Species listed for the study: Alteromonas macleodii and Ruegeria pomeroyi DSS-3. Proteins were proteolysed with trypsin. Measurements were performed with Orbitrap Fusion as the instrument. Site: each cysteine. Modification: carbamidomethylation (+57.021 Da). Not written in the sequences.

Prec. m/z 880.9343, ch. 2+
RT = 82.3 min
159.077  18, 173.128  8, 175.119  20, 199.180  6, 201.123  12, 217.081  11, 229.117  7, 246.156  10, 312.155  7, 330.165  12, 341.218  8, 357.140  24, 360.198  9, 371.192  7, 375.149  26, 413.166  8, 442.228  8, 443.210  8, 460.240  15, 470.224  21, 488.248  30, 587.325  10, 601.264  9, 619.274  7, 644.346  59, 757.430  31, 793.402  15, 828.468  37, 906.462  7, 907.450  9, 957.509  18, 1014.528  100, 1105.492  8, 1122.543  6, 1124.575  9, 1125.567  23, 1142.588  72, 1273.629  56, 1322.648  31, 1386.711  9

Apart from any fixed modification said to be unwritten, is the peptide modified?
Nope.

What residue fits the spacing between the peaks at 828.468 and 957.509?
The separation is 129.041, consistent with glutamate (E) at residue mass 129.043.

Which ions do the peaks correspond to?
- 175.119: y1 +R
- 246.156: y2 +A
- 360.198: y3 +N
- 587.325: y5 +VQ
- 644.346: y6 +G
- 757.430: y7 +L
- 828.468: y8 +A
- 957.509: y9 +E
- 1014.528: y10 +G
- 1142.588: y11 +Q
- 1386.711: y13 +LM
- 159.077: b2 +SA
- 375.149: b4 +TD
- 619.274: b6 +LM
- 1124.575: y11-H2O
- 1125.567: y11-NH3
- 357.140: b4-H2O
- 470.224: b5-H2O
- 601.264: b6-H2O
- 201.123: int DL-CO
- 217.081: int TD
- 229.117: int DL
- 312.155: int TDL-H2O
- 330.165: int TDL
- 341.218: int ALGV
- 371.192: int GEAL

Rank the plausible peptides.
#1 SATDLMQGEALGVQNAR (high, 99%)

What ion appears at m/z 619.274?
It is b6 at m/z 619.274: the first 6 residues (SATDLM), charge 1+.